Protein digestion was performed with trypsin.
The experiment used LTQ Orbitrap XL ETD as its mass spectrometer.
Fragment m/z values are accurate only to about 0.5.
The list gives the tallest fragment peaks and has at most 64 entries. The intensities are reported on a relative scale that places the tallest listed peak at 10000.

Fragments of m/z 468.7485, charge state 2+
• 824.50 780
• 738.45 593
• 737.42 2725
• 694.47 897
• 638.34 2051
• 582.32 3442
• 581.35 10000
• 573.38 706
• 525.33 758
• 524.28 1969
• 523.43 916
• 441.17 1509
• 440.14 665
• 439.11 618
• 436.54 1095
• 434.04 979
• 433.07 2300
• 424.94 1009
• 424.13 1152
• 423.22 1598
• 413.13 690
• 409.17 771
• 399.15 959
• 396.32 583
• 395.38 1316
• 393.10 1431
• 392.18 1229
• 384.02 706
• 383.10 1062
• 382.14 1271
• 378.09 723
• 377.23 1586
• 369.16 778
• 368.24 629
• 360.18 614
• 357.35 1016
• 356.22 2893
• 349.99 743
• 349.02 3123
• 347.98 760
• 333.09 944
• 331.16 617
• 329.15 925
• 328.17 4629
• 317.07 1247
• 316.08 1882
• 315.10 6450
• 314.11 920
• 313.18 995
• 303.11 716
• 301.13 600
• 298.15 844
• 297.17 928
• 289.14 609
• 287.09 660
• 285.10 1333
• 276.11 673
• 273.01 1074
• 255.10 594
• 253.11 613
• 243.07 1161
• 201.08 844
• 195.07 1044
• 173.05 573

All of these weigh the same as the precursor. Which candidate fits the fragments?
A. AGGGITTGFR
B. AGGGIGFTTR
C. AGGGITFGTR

AGGGIGFTTR, candidate B. The number of matched b and y ions is 6 for A, 10 for B and 8 for C.

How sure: very high, 99%
Assigned peaks:
276.11: y2
377.23: y3
524.28: y4
581.35: y5
694.47: y6
243.07: b4
356.22: b5
413.13: b6
360.18: y3-NH3
328.17: a5
357.35: b5 M+1
525.33: y4 M+1
582.32: y5 M+1